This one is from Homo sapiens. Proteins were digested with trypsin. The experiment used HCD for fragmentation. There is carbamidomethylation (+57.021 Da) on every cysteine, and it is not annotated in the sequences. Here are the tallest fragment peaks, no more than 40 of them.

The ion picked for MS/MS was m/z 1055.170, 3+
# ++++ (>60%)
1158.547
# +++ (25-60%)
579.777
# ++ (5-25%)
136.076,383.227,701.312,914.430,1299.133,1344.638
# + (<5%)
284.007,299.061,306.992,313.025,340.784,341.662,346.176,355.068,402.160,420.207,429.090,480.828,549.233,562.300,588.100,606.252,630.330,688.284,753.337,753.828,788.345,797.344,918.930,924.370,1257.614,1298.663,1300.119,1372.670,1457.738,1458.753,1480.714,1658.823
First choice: TSSGSFGGN[Deamidated]EGFTYISLLSVPFGGVGHSGMGR
Match confidence: 55%
Competing matches: TSSGSFGGNEGFTYISLLSVPFGGVGHSGMGR selected as M+1, probability 35%
Organism: Homo sapiens
Ions assigned, assuming the first: 136.076: immonium Y; 402.160: b(5)-H2O; 420.207: y(4); 549.233: b(6)-H2O; 579.777: y(12)^2+; 606.252: b(7)-H2O; 701.312: y(7); 914.430: y(10); 1158.547: y(12); 1257.614: y(13); 1299.133: y(26)^2+; 1344.638: y(14); 1372.670: b(28)^2+; 1457.738: y(15); 1458.753: y(15) isotope